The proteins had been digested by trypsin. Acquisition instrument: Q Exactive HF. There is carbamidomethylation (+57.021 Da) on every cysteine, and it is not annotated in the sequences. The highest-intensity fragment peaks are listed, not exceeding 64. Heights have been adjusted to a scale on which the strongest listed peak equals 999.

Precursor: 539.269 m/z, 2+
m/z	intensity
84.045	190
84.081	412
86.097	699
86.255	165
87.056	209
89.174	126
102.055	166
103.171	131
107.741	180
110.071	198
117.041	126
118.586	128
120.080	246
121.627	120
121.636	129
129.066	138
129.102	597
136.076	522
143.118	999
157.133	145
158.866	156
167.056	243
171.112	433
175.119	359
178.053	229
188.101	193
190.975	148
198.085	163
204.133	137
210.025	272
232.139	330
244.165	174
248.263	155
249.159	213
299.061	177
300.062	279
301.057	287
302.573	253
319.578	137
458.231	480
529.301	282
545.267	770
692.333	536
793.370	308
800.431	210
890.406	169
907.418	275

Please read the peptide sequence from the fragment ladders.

The precursor is at m/z 539.269, its charge is 2+, and its neutral mass is 1076.523 Da.

The y ladder begins at 19.018 (water plus a proton) and is read from the C-terminus:
y1 175.119: +156.101 = R
y2 232.139: +57.020 = G
y4 458.231: +226.092 = possibly E + P
y5 545.267: +87.036 = S
y6 692.333: +147.066 = F
y7 793.370: +101.037 = T
y8 907.418: +114.048 = N
Gap between the last y ion and the whole peptide (MH+): 170.11 = possibly A + V, or G + L/I

Result: <gap 170.11>NTFS<gap 226.092>GR, incomplete where a mass is shown.

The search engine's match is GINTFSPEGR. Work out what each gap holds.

- GI: calculated 170.106, observed 170.11
- PE: calculated 226.095, observed 226.092
Its calculated mass is 1076.525 Da, and the precursor gives 1076.523.

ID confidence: almost certain
Assigned peaks: 143.118 is a2, 545.267 is y5, 86.097 is immonium L/I, 692.333 is y6, 458.231 is y4, 171.112 is b2, 175.119 is y1, 232.139 is y2, 793.370 is y7, 907.418 is y8, 120.080 is immonium F, 87.056 is immonium N, 84.045 is immonium E-H2O, 890.406 is y8-NH3, 102.055 is immonium E